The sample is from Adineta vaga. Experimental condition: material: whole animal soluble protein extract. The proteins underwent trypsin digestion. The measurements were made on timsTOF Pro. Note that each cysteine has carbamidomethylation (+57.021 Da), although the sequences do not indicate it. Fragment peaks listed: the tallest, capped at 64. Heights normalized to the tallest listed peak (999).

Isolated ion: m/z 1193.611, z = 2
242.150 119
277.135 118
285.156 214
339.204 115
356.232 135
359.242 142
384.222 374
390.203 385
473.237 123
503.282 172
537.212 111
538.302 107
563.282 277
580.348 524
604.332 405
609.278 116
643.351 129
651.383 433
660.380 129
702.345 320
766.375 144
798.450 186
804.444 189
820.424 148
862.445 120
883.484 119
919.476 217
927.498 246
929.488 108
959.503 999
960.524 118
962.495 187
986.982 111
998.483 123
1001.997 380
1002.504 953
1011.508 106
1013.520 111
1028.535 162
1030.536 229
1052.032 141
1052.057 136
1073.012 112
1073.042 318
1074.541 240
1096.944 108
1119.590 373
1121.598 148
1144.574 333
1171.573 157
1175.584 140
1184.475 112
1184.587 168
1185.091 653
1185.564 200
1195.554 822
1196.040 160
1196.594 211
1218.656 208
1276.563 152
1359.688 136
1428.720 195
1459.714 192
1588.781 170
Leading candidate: GLNVPVAFETDVNAPAMTEAALR
Estimated probability: 99%
Modified residues: none | Monoisotopic mass: 2385.1998 Da | Matched intensity: 41% | Cleavages seen: 13 of 22
Fragment annotation: [(359.242, "y3"), (660.380, "y6"), (862.445, "y8"), (959.503, "y9"), (1030.536, "y10"), (1144.574, "y11"), (1459.714, "y14"), (1588.781, "y15"), (1001.997, "y19++"), (285.156, "b3"), (384.222, "b4"), (580.348, "b6"), (651.383, "b7"), (798.450, "b8"), (927.498, "b9"), (1028.535, "b10"), (643.351, "y6-NH3"), (1013.520, "y10-NH3"), (1011.508, "b10-NH3"), (356.232, "a4"), (1184.587, "p-H2O++"), (1185.091, "p-NH3++")]
Probable co-eluting peptide: IQYGTGSLQGYVSIDTVTIGDAK, charge 2, m/z 1193.61; its peaks: b2 242.150, y5 503.282, b5 563.282, y6 604.332, y8 804.444, b8 820.424, y9 919.476, y11 1119.590, y12 1218.656